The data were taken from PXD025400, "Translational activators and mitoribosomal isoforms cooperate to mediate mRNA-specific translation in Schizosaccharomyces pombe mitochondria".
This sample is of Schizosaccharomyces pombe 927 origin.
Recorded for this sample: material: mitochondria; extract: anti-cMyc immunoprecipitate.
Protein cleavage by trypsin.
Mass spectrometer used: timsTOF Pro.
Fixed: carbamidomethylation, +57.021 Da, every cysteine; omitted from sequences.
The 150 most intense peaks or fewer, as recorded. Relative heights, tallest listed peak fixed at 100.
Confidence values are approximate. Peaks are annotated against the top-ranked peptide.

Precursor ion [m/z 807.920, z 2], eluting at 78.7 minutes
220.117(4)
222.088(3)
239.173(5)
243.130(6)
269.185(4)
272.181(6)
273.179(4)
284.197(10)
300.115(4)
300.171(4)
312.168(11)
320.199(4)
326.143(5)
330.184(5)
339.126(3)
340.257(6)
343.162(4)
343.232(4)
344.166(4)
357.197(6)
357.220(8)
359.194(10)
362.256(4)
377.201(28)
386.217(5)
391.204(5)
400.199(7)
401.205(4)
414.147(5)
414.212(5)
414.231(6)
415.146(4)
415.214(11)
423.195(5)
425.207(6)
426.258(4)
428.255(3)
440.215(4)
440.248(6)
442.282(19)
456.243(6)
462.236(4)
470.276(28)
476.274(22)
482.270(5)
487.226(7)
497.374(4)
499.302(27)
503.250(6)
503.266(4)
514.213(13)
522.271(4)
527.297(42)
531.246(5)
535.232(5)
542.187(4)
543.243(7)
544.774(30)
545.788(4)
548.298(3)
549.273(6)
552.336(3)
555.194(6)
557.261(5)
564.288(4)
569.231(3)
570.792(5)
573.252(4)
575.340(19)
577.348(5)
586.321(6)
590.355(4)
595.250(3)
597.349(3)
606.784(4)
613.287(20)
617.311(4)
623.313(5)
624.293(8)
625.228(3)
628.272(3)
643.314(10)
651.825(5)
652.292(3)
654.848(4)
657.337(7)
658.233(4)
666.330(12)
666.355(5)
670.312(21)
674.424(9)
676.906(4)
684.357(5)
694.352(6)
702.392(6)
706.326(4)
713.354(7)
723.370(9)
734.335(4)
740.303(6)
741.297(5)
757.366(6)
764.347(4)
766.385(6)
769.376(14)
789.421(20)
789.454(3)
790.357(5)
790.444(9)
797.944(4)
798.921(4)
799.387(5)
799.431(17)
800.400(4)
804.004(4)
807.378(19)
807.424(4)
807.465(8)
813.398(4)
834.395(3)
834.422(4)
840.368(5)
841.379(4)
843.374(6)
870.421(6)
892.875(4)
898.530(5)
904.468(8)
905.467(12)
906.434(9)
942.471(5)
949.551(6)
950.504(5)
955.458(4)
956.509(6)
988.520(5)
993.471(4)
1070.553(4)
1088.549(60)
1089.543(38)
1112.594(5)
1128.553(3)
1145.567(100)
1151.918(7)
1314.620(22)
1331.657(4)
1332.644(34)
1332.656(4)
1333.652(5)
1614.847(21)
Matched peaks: 284.197 is b3 | 300.171 is int IW | 359.194 is y3-18 | 377.201 is y3 | 386.217 is y7-18^2 | 414.212 is int GIWG | 415.146 is int PSDD | 442.282 is a4 | 470.276 is b4 | 476.274 is y4 | 499.302 is a5 | 514.213 is int PSDDV | 527.297 is b5 | 544.774 is y10^2 | 564.288 is y11-18^2 | 575.340 is y5 | 613.287 is int PSDDVV | 666.330 is y12^2 | 789.421 is y7 | 798.921 is precursor-18^2 | 904.468 is y8 | 1070.553 is y10-18 | 1088.549 is y10 | 1089.543 is y10 13C | 1128.553 is y11-17 | 1145.567 is y11 | 1314.620 is y12-17 | 1331.657 is y12 | 1332.656 is y12 13C | 1333.652 is y12 13C2 | 1614.847 is precursor
Interpretation: LGIWGPSDDVVVTEK (very strong)
Theoretical neutral mass: 1613.8301 Da | Matched intensity: 46% | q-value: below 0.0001 | Protein: Staphylococcal nuclease domain-containing protein 1 (snd1, Q9Y7U7) | Organism: Schizosaccharomyces pombe | Precursor neutral mass: 1613.825 Da | Residues whose order the peaks leave open: L1-I3, P6-S7, D9-V10, T13-K15